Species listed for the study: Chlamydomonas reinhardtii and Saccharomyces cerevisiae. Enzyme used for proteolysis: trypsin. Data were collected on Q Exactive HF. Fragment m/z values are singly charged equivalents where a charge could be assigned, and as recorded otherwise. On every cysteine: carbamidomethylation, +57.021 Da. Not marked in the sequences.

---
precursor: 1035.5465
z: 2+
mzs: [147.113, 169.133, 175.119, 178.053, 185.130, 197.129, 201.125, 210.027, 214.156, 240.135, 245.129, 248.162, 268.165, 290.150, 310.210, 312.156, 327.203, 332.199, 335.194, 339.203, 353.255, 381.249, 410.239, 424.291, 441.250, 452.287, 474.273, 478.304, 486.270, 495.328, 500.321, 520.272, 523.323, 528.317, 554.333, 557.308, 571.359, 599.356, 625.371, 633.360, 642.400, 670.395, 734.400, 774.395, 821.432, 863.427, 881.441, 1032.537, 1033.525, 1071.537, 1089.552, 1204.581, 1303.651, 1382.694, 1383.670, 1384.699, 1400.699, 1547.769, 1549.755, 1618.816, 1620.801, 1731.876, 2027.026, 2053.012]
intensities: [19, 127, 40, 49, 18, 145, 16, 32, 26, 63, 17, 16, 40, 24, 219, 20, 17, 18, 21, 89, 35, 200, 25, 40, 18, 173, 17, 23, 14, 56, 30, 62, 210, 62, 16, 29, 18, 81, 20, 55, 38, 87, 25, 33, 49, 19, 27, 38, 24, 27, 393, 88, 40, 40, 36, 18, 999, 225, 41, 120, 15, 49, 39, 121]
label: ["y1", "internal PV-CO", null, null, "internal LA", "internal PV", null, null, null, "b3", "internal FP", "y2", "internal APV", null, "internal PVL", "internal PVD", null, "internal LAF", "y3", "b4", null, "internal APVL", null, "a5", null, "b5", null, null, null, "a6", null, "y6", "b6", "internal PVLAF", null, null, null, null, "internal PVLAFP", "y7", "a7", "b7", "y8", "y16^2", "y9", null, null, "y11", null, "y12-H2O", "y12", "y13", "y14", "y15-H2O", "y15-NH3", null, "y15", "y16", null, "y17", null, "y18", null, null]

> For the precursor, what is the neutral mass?
A neutral mass of 2069.078 Da follows from (m/z − 1.00728) × 2.

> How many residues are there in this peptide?
22 residues long.

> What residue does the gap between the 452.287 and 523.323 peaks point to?
gap=71.036; residue=alanine (A); residue mass=71.037

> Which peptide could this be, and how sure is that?
AAPVLAFPVDGPNSTIGGASTK (99%)